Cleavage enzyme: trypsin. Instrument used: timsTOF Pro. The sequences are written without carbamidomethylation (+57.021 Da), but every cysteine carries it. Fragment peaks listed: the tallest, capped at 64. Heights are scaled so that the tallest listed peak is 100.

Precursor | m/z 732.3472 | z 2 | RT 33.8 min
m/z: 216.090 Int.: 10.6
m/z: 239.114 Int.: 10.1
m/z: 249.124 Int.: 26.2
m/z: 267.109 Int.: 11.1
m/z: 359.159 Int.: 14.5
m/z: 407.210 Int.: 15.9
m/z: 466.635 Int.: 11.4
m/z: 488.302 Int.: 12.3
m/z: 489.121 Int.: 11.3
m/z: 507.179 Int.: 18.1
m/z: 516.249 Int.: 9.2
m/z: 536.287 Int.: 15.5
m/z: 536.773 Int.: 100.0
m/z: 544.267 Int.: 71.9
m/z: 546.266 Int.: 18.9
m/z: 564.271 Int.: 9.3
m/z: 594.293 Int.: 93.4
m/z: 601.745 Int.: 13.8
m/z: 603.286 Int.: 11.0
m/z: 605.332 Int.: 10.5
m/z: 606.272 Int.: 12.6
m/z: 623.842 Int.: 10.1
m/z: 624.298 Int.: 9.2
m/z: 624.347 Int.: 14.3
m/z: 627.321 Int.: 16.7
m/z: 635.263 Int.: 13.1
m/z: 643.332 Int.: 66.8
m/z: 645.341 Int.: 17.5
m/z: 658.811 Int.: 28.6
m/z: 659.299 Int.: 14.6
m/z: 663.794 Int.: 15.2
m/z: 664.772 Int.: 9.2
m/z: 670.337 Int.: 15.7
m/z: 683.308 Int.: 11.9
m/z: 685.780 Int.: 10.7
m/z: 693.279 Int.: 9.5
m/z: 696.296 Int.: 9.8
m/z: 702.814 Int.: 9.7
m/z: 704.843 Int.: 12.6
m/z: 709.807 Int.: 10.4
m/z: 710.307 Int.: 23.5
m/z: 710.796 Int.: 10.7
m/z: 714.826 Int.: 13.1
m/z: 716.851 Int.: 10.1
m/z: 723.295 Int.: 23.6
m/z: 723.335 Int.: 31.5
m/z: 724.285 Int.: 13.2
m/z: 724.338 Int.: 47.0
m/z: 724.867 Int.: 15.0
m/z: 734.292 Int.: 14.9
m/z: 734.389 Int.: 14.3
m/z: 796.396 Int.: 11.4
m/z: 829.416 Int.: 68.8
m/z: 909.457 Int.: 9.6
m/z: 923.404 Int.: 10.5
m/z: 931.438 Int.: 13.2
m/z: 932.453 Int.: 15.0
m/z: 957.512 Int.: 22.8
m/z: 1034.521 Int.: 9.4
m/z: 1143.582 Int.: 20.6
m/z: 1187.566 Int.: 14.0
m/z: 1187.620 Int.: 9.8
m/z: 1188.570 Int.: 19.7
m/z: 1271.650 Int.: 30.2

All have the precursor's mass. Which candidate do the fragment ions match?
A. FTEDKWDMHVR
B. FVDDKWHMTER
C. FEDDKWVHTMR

C - FEDDKWVHTMR.

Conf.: firm
Peaks accounted for: {"int. HT": 239.114, "a2": 249.124, "int. DDK": 359.159, "y3": 407.210, "b4": 507.179, "y8++": 536.773, "y4": 544.267, "y9++": 594.293, "b5": 635.263, "y5": 643.332, "y10++": 658.811, "prec-H2O++": 723.335, "y6": 829.416, "y7": 957.512, "y9": 1187.566, "y9 M+1": 1188.570}